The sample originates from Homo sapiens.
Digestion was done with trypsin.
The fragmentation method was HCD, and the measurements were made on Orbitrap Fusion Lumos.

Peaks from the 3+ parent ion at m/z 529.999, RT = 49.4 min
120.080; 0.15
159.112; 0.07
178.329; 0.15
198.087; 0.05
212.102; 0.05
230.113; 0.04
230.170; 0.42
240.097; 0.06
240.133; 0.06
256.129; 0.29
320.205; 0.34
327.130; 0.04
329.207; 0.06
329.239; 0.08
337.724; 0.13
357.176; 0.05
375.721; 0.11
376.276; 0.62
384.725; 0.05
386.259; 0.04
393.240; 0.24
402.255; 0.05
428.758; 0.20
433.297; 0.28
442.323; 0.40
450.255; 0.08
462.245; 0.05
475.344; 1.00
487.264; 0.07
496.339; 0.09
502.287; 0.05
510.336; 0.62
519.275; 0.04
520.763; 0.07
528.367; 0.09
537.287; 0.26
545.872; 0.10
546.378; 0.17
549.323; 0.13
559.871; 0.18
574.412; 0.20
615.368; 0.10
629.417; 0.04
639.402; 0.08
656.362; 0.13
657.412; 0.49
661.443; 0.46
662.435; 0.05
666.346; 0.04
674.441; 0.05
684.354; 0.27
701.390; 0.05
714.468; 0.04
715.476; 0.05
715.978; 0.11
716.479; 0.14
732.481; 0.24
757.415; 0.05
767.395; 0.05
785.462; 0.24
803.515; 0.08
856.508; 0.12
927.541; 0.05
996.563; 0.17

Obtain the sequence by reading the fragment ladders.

Charge 3+ and m/z 529.999 put the neutral mass of the precursor at 1586.975 Da.

y-ion series, C-terminus onward, starting at 19.018 (water plus a proton):
y1 376.276: +357.258 = K(+229.16)
y2 475.344: +99.068 = V
y3 574.412: +99.068 = V
y4 661.443: +87.031 = S
y5 732.481: +71.038 = A
y6 803.515: +71.034 = A
Taking the last y ion from MH+ leaves 784.47 = an unread stretch

b series | from N-terminus | start H+ (1.007):
b1 329.239: +328.232 = V with the terminal +229.16
b2 442.323: +113.084 = L/I
b4 657.412: +215.089 = a gap that may be N + T, or Q + S (this step gives no order)
b6 856.508: +199.096 = a gap that may be A + Q (this step gives no order)
b7 927.541: +71.033 = A

The complement of y 803.515 lies 128.06 from b 657.412: Q

Result: [TMT6plex]-VL[215.089 Da]QAASVVK[TMT6plex], incomplete where a mass is shown. I and L are not distinguished.

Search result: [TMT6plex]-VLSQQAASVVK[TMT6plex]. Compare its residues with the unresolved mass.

215.089: SQ, 215.091 by calculation
The whole peptide comes to 1586.976 Da, against 1586.975 measured.

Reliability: 0.99
Marked peaks:
  212.102 internal-AAS-H2O
  230.113 internal-AAS
  230.170 tag ion
  329.239 b1+
  376.276 y1+
  442.323 b2+
  475.344 y2+
  574.412 y3+
  629.417 a4+
  639.402 b4-H2O+
  657.412 b4+
  661.443 y4+
  714.468 y5-H2O+
  732.481 y5+
  803.515 y6+
  856.508 b6+
  927.541 b7+
  996.563 b8-H2O+